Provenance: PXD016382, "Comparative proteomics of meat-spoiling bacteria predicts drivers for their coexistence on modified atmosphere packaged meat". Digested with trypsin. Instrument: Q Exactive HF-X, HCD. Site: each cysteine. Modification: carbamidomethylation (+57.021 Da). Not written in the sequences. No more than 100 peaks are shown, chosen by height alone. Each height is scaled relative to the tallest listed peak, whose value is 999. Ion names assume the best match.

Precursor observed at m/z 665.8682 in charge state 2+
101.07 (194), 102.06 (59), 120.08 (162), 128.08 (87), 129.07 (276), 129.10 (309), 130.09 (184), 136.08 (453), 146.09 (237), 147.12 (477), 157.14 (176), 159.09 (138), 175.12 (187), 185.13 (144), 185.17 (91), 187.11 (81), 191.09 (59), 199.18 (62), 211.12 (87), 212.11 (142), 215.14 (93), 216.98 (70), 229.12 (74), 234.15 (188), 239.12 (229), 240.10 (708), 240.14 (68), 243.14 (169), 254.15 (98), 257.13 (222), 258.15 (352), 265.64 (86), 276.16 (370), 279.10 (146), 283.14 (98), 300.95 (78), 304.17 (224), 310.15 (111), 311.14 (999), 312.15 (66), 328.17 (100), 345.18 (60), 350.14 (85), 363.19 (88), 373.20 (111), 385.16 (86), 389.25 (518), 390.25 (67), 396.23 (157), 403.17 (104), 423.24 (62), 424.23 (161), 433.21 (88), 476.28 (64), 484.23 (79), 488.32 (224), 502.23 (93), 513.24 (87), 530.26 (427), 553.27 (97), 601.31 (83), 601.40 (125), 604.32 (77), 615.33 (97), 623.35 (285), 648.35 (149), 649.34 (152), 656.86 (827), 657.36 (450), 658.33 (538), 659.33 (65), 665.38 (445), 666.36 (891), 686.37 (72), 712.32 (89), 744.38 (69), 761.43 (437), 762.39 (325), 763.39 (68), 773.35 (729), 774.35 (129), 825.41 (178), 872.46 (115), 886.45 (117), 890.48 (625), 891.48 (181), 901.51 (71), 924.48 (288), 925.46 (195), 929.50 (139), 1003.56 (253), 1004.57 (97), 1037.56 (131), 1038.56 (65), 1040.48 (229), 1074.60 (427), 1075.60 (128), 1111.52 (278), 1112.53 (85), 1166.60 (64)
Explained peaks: 101.07 (a1), 102.06 (immonium E), 129.10 (y1-18), 130.09 (y1-17), 147.12 (y1), 157.14 (int(AL-28)), 185.13 (int(AL)), 215.14 (int(LE-28)), 239.12 (b2-18), 240.10 (b2-17), 243.14 (int(LE)), 257.13 (b2), 258.15 (y2-18), 276.16 (y2), 310.15 (b3-18), 311.14 (b3-17), 328.17 (b3), 373.20 (int(CLV)), 385.16 (int(LEC-18)), 389.25 (y3), 390.25 (y3 13C), 403.17 (int(LEC)), 423.24 (b4-18), 424.23 (b4-17), 488.32 (y4), 553.27 (b5-17), 601.40 (y5), 656.86 (prec-18^2), 657.36 (prec-18^2 13C), 712.32 (b6-18), 761.43 (y6), 825.41 (b7-18), 872.46 (y7-18), 890.48 (y7), 891.48 (y7 13C), 924.48 (b8-18), 925.46 (b8-17), 1003.56 (y8), 1004.57 (y8 13C), 1037.56 (b9-18), 1074.60 (y9), 1075.60 (y9 13C), 1166.60 (b10-18)
Hits: {"QQALECLVIEK": "99%"}
Modified residues: only the fixed ones | Theoretical neutral mass: 1329.6962 Da | Bond coverage: 9 of 10 | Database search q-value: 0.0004 | Protein: Uncharacterized protein (CNY62_05380, A0A1D2L3L7) | Measured neutral mass: 1329.722 Da | Order not shown by the fragments: none
Another precursor seems to contribute: KGFAEASAYDAIDGAPEER (3+, m/z 666.32): 175.12 (y1), 304.17 (y2), 530.26 (y4), 601.31 (y5), 604.32 (b6), 658.33 (y6), 762.39 (b8), 773.35 (y7), 886.45 (y8), 1040.48 (b10), 1111.52 (b11)